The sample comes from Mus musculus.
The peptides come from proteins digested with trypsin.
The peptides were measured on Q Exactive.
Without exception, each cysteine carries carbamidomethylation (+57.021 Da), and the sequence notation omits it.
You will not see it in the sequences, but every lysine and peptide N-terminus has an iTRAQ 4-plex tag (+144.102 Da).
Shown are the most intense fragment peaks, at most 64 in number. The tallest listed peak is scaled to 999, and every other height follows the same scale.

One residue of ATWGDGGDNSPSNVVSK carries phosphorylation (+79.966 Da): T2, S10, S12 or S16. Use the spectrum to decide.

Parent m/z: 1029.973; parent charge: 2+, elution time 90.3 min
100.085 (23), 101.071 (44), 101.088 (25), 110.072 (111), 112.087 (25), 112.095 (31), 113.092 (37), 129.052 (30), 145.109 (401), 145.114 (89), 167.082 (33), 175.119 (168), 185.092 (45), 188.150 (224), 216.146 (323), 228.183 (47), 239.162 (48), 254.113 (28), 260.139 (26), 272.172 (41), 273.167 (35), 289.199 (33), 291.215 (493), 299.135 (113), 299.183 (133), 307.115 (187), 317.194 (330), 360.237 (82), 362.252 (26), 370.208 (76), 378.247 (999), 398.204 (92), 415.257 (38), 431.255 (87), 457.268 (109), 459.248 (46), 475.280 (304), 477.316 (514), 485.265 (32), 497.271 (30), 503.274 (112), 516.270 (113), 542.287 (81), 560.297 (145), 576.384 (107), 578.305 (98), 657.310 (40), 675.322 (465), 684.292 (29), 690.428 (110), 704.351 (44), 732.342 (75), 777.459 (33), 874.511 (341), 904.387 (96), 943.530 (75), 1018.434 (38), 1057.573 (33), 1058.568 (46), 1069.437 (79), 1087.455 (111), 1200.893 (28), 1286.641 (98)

Assigned site S10: ATWGDGGDNS(+79.97)PSNVVSK. y6 at 777.459 and y7 at 874.511 will fit S10 but will not fit S12. y2 at 378.247, y3 at 477.316 and y7 at 874.511 can be matched with the modification on S10, but not with it on S16. Checked against b2 at 317.194, b4 at 560.297 and b5 at 675.322: S10 fits, no fit for T2.

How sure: confident
Fragment matches:
291.215 y1
378.247 y2
477.316 y3
576.384 y4
690.428 y5
777.459 y6
874.511 y7
216.146 b1
317.194 b2
503.274 b3
560.297 b4
675.322 b5
732.342 b6
904.387 b8
1018.434 b9
360.237 y2-H2O
943.530 y8-H3PO4
1057.573 y9-H3PO4
1286.641 y12-H3PO4
299.183 b2-H2O
485.265 b3-H2O
542.287 b4-H2O
657.310 b5-H2O
1087.455 b10-H3PO4
188.150 a1
289.199 a2
475.280 a3
704.351 a6
167.082 int PS-H2O
185.092 int PS
299.135 int PSN
398.204 int PSNV
497.271 int PSNVV
145.109 whole tag